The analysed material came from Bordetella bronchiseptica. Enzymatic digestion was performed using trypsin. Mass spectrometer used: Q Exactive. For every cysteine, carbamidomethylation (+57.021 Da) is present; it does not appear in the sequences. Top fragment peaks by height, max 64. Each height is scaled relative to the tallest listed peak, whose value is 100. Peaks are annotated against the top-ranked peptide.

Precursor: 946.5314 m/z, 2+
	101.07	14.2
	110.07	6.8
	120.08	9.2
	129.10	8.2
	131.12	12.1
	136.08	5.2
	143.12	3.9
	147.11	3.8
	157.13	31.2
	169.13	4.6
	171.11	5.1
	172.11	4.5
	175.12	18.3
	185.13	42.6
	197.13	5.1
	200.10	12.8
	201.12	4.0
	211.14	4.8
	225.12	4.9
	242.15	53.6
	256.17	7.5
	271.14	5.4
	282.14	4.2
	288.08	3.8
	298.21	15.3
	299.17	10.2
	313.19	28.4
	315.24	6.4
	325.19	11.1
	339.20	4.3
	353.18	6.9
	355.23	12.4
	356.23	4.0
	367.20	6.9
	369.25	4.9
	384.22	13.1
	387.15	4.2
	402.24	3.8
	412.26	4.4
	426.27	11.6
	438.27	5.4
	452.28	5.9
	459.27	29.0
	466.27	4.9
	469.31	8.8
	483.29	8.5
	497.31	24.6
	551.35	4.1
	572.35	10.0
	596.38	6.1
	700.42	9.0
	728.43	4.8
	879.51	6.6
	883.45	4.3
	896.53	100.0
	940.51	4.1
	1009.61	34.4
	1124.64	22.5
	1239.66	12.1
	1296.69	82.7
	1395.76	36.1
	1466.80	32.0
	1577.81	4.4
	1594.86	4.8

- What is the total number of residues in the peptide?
  Residues: 19.

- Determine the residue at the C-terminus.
  Residue: arginine (R).

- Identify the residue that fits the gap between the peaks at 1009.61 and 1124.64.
  With a residue mass of 115.03, aspartate (D) matches the gap of 115.03.

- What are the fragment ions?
  175.12 y1 +R, 402.24 y4 +GGI, 459.27 y5 +G, 572.35 y6 +I, 700.42 y7 +Q, 896.53 y9 +PV, 1009.61 y10 +I, 1124.64 y11 +D, 1239.66 y12 +D, 1296.69 y13 +G, 1395.76 y14 +V, 1466.80 y15 +A, 1594.86 y16 +Q, 185.13 b2 +AI, 298.21 b3 +L, 426.27 b4 +Q, 497.31 b5 +A, 596.38 b6 +V, 883.45 b9 +GDD, 879.51 y9-NH3, 157.13 a2, 469.31 a5, 143.12 internal AV-CO, 169.13 internal PV-CO, 171.11 internal AV, 172.11 internal QA-CO, 197.13 internal PV, 200.10 internal QA, 211.14 internal IP, 242.15 internal LQ, 288.08 internal GDD, 299.17 internal QAV, 313.19 internal LQA, 325.19 internal PVQ, 355.23 internal ILQ, 387.15 internal VGDD, 412.26 internal LQAV, 438.27 internal IPVQ, 101.07 imm. Q

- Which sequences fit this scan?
  AILQAVGDDIPVQIGGGIR
How sure: near certain, 99%

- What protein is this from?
  1-(5-phosphoribosyl)-5-[(5-phosphoribosylamino)methylideneamino] imidazole-4-carboxamide isomerase (hisA, Q7WDY0), residues 68 to 86.

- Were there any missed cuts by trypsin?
  Missed cleavages: none.

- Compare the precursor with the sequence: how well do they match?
  Expected m/z 946.5336; deviation -2.4 ppm.